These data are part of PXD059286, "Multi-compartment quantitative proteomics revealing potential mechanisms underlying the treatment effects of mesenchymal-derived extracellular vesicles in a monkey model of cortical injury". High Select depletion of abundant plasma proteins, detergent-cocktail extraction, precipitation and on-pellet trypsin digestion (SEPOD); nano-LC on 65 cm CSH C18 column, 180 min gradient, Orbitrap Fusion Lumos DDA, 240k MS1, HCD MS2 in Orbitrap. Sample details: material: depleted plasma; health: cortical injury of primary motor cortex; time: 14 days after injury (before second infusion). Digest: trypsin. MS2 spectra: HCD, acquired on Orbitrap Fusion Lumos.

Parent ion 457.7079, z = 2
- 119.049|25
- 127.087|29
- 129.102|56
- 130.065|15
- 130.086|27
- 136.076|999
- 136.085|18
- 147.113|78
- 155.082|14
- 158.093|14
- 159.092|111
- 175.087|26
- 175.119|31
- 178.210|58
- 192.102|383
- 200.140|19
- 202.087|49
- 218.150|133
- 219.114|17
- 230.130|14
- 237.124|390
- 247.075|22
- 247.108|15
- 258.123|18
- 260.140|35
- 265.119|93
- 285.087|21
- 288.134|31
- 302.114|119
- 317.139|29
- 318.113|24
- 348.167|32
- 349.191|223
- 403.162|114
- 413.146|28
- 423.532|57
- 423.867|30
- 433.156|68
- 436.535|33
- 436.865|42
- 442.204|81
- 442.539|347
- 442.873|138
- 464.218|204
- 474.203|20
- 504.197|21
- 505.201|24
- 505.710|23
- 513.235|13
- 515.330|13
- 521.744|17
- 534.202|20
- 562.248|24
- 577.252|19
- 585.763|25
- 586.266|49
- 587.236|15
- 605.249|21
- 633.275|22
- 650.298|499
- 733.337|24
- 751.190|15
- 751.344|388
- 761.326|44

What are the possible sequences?
- YTWDMAK, 99%

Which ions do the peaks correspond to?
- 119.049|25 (unknown)
- 127.087|29 (unknown)
- 129.102|56 (y1-H2O)
- 130.065|15 (unknown)
- 130.086|27 (y1-NH3)
- 136.076|999 (immonium Y)
- 136.085|18 (unknown)
- 147.113|78 (y1)
- 155.082|14 (unknown)
- 158.093|14 (unknown)
- 159.092|111 (immonium W)
- 175.087|26 (unknown)
- 175.119|31 (unknown)
- 178.210|58 (unknown)
- 192.102|383 (unknown)
- 200.140|19 (y2-H2O)
- 202.087|49 (unknown)
- 218.150|133 (y2)
- 219.114|17 (unknown)
- 230.130|14 (unknown)
- 237.124|390 (a2)
- 247.075|22 (int(DM))
- 247.108|15 (b2-H2O)
- 258.123|18 (unknown)
- 260.140|35 (int(TW-CO))
- 265.119|93 (b2)
- 285.087|21 (unknown)
- 288.134|31 (int(TW))
- 302.114|119 (int(WD))
- 317.139|29 (y5-NH3²⁺)
- 318.113|24 (int(DMA))
- 348.167|32 (unknown)
- 349.191|223 (y3)
- 403.162|114 (int(TWD))
- 413.146|28 (unknown)
- 423.532|57 (unknown)
- 423.867|30 (unknown)
- 433.156|68 (int(WDM))
- 436.535|33 (unknown)
- 436.865|42 (unknown)
- 442.204|81 (unknown)
- 442.539|347 (unknown)
- 442.873|138 (unknown)
- 464.218|204 (y4)
- 474.203|20 (unknown)
- 504.197|21 (unknown)
- 505.201|24 (unknown)
- 505.710|23 (unknown)
- 513.235|13 (unknown)
- 515.330|13 (unknown)
- 521.744|17 (unknown)
- 534.202|20 (int(TWDM))
- 562.248|24 (unknown)
- 577.252|19 (unknown)
- 585.763|25 (unknown)
- 586.266|49 (unknown)
- 587.236|15 (unknown)
- 605.249|21 (unknown)
- 633.275|22 (y5-NH3)
- 650.298|499 (y5)
- 733.337|24 (y6-H2O)
- 751.190|15 (unknown)
- 751.344|388 (y6)
- 761.326|44 (unknown)

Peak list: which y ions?
y1, y2, y3, y4, y5 and y6.

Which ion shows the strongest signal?
m/z: 136.076 | Ion: immonium Y | Description: the immonium ion of tyrosine

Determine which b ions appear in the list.
b2.